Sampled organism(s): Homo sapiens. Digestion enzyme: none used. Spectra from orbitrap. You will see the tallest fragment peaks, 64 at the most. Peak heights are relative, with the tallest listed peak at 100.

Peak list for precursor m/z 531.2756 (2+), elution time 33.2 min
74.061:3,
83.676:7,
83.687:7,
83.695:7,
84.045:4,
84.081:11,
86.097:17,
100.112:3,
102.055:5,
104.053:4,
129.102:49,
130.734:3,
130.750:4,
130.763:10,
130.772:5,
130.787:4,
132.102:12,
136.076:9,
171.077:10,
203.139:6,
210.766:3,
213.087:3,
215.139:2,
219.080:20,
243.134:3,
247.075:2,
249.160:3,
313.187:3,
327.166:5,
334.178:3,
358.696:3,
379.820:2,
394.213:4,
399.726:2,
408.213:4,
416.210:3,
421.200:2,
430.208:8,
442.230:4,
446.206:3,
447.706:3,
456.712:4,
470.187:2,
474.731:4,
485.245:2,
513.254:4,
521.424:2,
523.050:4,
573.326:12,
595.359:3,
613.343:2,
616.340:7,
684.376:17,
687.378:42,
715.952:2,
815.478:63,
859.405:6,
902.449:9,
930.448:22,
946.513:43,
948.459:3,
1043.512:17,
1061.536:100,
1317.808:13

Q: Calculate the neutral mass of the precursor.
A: With 1.00728 as the proton mass, (m/z − 1.00728) × 2 = 1060.537 Da.

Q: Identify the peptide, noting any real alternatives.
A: DMKARQEAL (99%)

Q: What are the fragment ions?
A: imm E-H2O = 84.045, imm K-NH3 = 84.081, imm L/I = 86.097, imm E = 102.055, imm M = 104.053, y1+ = 132.102, y2+ = 203.139, a2+ = 219.080, b2+ = 247.075, y7-NH3++ = 399.726, b7-H2O++ = 421.200, b7++ = 430.208, y4-H2O+ = 442.230, b4+ = 446.206, internal ARQE = 485.245, y5+ = 616.340, y6+ = 687.378, y7+ = 815.478, b7+ = 859.405, a8+ = 902.449, b8+ = 930.448, y8+ = 946.513, p+ = 1061.536

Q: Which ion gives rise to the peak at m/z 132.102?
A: It is y1+ at m/z 132.102: the last residue (L), charge 1+.